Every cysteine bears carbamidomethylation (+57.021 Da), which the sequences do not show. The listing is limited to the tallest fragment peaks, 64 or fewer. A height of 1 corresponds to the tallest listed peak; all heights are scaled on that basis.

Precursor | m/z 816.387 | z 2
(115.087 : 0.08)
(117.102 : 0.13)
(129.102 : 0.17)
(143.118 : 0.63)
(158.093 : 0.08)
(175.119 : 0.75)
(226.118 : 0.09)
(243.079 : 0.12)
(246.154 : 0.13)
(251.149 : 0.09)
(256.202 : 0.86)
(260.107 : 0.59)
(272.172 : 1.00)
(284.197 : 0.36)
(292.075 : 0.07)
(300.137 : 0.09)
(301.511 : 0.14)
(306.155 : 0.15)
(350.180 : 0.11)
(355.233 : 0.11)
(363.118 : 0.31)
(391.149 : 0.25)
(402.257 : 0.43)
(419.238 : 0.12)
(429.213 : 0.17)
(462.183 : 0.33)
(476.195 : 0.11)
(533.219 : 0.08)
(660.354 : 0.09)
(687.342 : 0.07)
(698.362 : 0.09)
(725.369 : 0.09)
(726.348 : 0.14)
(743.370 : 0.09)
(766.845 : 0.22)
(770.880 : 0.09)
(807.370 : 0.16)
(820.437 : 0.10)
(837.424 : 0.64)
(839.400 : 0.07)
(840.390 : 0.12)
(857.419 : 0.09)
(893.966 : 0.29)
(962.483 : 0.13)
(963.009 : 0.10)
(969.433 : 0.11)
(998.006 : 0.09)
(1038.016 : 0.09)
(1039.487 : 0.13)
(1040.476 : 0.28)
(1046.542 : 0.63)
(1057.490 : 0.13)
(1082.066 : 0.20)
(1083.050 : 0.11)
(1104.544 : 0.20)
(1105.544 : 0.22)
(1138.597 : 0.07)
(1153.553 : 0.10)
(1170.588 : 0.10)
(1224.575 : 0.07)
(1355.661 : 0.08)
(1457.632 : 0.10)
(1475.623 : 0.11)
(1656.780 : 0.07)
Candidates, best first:
1. VCMAIAENPEDARR | confident
PTMs: only the fixed ones | Calculated mass: 1630.7556 Da | Bonds covered: 9 of 13 | Order not shown by the fragments: A6-E7, P9-D11, A12-R13
Identified fragments:
m/z 158.093: y1-17
m/z 175.119: y1
m/z 260.107: b2
m/z 363.118: internal CMA
m/z 391.149: b3
m/z 402.257: y3
m/z 429.213: y7^2
m/z 462.183: b4
m/z 476.195: internal CMAI
m/z 725.369: y6-18
m/z 726.348: y6-17
m/z 743.370: y6
m/z 766.845: y13^2
m/z 807.370: prec-18^2
m/z 839.400: y7-18
m/z 840.390: y7-17
m/z 857.419: y7
m/z 969.433: b9-17
m/z 1039.487: y9-18
m/z 1040.476: y9-17
m/z 1057.490: y9
m/z 1153.553: y10-17
m/z 1170.588: y10
m/z 1224.575: y11-17
m/z 1355.661: y12-17
m/z 1457.632: b13

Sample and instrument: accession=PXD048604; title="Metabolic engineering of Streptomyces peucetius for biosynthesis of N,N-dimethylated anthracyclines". The sample originates from Streptomyces peucetius subsp. caesius. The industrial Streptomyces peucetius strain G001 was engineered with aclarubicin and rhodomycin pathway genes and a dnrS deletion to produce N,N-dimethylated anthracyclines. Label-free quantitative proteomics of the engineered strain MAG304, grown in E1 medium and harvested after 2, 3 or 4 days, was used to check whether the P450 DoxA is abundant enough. Digestion of the proteins employed trypsin. Tandem mass spectra were obtained on Q Exactive HF by means of HCD fragmentation.